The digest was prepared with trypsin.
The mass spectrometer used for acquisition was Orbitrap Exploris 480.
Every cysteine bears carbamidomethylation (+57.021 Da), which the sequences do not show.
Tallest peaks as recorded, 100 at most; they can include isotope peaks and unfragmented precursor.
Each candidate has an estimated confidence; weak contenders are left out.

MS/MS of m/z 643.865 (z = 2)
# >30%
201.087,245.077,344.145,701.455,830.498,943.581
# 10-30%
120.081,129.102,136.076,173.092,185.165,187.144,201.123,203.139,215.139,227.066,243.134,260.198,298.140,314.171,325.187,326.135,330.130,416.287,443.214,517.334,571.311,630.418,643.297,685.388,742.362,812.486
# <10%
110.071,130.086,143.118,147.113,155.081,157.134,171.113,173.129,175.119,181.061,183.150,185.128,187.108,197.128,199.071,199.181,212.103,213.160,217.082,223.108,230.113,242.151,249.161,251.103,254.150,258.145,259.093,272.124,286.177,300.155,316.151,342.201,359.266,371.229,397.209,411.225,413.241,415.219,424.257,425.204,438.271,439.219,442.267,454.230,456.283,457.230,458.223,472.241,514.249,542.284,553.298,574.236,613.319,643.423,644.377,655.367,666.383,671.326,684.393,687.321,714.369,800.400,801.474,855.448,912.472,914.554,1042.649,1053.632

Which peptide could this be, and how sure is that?
EDVIEAITGVLK - 0.99

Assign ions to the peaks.
129.102 = y1-H2O, 130.086 = y1-NH3, 147.113 = y1, 157.134 = AI-CO internal, 173.092 = EA-CO internal, 185.128 = AI internal, 185.165 = VI-CO internal, 187.144 = IT-CO internal, 197.128 = IT-H2O internal, 201.087 = EA internal, 213.160 = VI internal, 215.139 = IT internal, 217.082 = a2, 227.066 = b2-H2O, 243.134 = IE internal, 245.077 = b2, 258.145 = TGV internal, 260.198 = y2, 286.177 = AIT internal, 314.171 = IEA internal, 316.151 = a3, 326.135 = b3-H2O, 342.201 = VIE internal, 344.145 = b3, 359.266 = y3, 371.229 = ITGV internal, 413.241 = VIEA internal, 415.219 = EAIT internal, 416.287 = y4, 439.219 = b4-H2O, 457.230 = b4, 517.334 = y5, 630.418 = y6, 701.455 = y7, 812.486 = y8-H2O, 830.498 = y8, 943.581 = y9, 1042.649 = y10

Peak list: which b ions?
b2, b3 and b4.